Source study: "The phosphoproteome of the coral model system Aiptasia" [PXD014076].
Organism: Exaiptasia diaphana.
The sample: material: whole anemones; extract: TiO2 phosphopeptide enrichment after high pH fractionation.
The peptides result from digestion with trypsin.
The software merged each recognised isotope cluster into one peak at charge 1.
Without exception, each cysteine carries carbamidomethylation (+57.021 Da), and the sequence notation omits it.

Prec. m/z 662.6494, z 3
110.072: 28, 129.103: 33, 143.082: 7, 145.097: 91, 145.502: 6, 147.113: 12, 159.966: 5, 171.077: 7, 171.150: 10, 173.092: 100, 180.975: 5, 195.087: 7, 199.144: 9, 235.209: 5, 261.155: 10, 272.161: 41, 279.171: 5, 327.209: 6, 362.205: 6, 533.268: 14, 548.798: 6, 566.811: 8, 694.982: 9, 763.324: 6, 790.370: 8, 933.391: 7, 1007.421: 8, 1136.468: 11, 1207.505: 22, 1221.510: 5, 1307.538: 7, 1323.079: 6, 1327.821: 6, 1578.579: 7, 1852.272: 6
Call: TAVVIGHTAEGCQ(deam)QGNTNK
Confidence: weak
Close rivals: TAVVIGHTAEGCQQ(deam)GNTNK [weak]
The peaks do not settle the modification site.
Taxon: Exaiptasia diaphana
Marked peaks (first sequence):
110.072: 28 [imm H], 129.103: 33 [y1-18], 143.082: 7 [?], 145.097: 91 [a2], 145.502: 6 [?], 147.113: 12 [y1], 159.966: 5 [?], 171.077: 7 [?], 171.150: 10 [int. VV-28], 173.092: 100 [b2], 180.975: 5 [?], 195.087: 7 [int. GH], 199.144: 9 [int. VV], 235.209: 5 [?], 261.155: 10 [y2], 272.161: 41 [b3], 279.171: 5 [?], 327.209: 6 [?], 362.205: 6 [y3], 533.268: 14 [y5], 548.798: 6 [?], 566.811: 8 [?], 694.982: 9 [?], 763.324: 6 [?], 790.370: 8 [y7], 933.391: 7 [?], 1007.421: 8 [y9], 1136.468: 11 [y10], 1207.505: 22 [y11], 1221.510: 5 [?], 1307.538: 7 [?], 1323.079: 6 [?], 1327.821: 6 [?], 1578.579: 7 [?], 1852.272: 6 [?]